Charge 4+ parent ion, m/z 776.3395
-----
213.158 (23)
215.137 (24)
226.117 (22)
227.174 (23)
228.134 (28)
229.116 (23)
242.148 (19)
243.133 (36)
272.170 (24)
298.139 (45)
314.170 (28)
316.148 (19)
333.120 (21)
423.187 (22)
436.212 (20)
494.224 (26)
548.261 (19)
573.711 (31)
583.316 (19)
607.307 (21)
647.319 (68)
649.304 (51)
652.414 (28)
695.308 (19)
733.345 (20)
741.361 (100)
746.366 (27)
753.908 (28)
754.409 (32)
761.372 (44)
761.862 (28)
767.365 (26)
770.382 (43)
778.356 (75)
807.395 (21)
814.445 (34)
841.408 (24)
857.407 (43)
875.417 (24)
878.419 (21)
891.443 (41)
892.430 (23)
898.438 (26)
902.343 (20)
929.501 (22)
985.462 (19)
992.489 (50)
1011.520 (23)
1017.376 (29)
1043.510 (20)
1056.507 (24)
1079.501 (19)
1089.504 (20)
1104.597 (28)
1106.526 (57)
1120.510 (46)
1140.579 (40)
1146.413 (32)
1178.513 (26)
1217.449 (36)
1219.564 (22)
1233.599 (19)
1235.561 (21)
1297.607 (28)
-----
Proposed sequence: NSMHVDM(+15.99)ADEAYSIGPAPSQQSYLAM(+15.99)EK - likely, 65%; NSM(+15.99)HVDMADEAYSIGPAPSQQSYLAM(+15.99)EK - unlikely, 35%
From protein: Methylcrotonoyl-CoA carboxylase subunit alpha, mitochondrial (Mccc1, Q99MR8)
Residues: 81-108
Protein's organism: Mus musculus
Measured neutral mass: 3101.329 Da
Fragment matches (first sequence): 423.187 y3+, 494.224 y4+, 607.307 y5+, 770.382 y6+, 857.407 y7+, 985.462 y8+, 1297.607 y11+, 649.304 y11++, 733.345 y13++, 761.862 y14++, 333.120 b3+, 902.343 b8+, 1017.376 b9+, 1146.413 b10+, 573.711 b10++, 1217.449 b11+, 548.261 y9-H2O++, 1233.599 y11-CH4SO+, 226.117 int. GPA

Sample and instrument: The sample was taken from Mus musculus. Sample details: genotype: wild type; treatment: anti-MCCA antibody pull-down. The proteins were cleaved with trypsin. MS instrument: Q Exactive | fragmentation: HCD.